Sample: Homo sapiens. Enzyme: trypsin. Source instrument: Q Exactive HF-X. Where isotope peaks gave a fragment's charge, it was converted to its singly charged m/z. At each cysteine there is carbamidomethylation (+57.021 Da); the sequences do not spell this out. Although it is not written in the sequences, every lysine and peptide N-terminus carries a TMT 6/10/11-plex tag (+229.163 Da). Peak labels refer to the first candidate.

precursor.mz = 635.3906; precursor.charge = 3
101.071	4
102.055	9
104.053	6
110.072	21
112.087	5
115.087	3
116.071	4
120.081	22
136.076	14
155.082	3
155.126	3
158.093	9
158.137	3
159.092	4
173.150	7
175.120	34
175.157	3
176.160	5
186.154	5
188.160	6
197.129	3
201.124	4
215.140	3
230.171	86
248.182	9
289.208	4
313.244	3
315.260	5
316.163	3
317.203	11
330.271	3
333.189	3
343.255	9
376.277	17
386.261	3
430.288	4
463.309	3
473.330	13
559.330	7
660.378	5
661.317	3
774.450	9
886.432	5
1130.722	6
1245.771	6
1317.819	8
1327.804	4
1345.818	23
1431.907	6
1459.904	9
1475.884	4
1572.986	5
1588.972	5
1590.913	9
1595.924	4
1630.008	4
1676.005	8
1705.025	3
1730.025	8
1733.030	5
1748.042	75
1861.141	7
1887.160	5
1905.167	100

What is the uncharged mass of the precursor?
That works out to 1903.150 Da: (m/z − 1.00728) × 3.

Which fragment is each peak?
immonium E = 102.055 | immonium R-NH3 = 112.087 | y1-NH3 = 158.093 | y1 = 175.120 | cleaved tag = 230.171 | a1 = 289.208 | y3-NH3 = 316.163 | b1 = 317.203 | y3 = 333.189 | b2 = 430.288 | b3 = 559.330 | b4 = 660.378 | y8 = 774.450 | b6 = 1130.722 | a9 = 1317.819 | b9-H2O = 1327.804 | b9 = 1345.818

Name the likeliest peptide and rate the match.
SLETLKGGTILGTR (confidence 99%)

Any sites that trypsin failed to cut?
1, namely after K6.

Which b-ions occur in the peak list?
b1, b2, b3, b4, b6 and b9.

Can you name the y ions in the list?
y1, y3 and y8.

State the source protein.
Kanadaptin (SLC4A1AP, Q9BWU0), residues 114 to 127.